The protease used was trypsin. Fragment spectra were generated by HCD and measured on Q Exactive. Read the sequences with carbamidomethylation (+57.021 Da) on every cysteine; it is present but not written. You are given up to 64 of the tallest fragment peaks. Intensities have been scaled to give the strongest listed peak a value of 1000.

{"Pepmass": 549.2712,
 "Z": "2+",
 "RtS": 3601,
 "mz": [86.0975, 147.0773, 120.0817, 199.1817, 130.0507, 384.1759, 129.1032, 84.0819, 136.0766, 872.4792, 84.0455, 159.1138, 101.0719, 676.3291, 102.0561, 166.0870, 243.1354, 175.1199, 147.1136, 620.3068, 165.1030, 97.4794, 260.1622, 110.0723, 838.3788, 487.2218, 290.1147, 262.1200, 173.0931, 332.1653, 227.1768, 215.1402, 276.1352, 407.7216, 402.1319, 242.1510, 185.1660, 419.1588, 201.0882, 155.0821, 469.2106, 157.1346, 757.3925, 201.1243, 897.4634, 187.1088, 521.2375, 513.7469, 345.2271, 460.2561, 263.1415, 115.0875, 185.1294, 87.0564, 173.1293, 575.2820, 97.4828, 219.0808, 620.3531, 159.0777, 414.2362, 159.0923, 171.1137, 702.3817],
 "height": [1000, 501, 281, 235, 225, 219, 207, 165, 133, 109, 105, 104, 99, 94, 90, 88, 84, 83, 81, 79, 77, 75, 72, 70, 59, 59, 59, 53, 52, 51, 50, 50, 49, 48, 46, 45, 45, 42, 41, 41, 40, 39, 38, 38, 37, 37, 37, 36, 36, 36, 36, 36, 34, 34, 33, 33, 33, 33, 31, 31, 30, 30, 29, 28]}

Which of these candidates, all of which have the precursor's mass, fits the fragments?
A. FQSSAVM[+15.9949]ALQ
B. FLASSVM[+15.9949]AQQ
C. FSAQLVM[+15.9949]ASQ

Option A. Tally of matched b and y ions: 6 for A, 1 for B and 1 for C.

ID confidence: 99%
Peak annotations: 84.05 (immonium Q-NH3) | 86.10 (immonium L/I) | 101.07 (immonium Q) | 120.08 (immonium F) | 130.05 (y1-NH3) | 147.08 (y1) | 157.13 (int AL-CO) | 159.08 (int SA) | 171.11 (int AV) | 185.13 (int AL) | 219.08 (int M[+15.9949]A) | 242.15 (y2-H2O) | 243.14 (y2-NH3) | 260.16 (y2) | 276.14 (b2) | 332.17 (int M[+15.9949]AL) | 414.24 (y4-CH4SO) | 521.24 (b5) | 620.31 (b6) | 838.38 (b8)